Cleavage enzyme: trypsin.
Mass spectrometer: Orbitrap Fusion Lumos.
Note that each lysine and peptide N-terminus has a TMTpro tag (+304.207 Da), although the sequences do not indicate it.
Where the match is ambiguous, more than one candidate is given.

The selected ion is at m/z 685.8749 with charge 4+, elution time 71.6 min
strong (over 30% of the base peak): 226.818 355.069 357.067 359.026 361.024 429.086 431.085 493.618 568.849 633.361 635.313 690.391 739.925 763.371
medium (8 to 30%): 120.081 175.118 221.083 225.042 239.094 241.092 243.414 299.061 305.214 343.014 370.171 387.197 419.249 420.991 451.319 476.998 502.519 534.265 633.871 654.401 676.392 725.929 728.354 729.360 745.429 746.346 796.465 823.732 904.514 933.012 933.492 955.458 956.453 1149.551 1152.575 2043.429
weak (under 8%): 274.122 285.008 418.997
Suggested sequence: VNDAKENVLTDGIQTFPDR
Conf.: 99%
Mods: only the fixed ones
Elemental formula: C107[13C]14H196N28[15N]4O39
Theoretical neutral mass: 2739.4689 Da
Precursor error: +0.6 ppm
Explained intensity: 30%
Cleavages seen: 10 of 18
Observed mass: 2739.470 Da
Peak assignments: {"immonium F": 120.081, "y1": 175.118, "whole tag": 305.214, "y3-NH3": 370.171, "y3": 387.197, "y4": 534.265, "b5++": 568.849, "y5": 635.313, "internal-KEN": 676.392, "b7++": 690.391, "b8++": 739.925, "y6-NH3": 746.346, "y6": 763.371, "b9++": 796.465, "b12++": 933.012, "y10": 1149.551}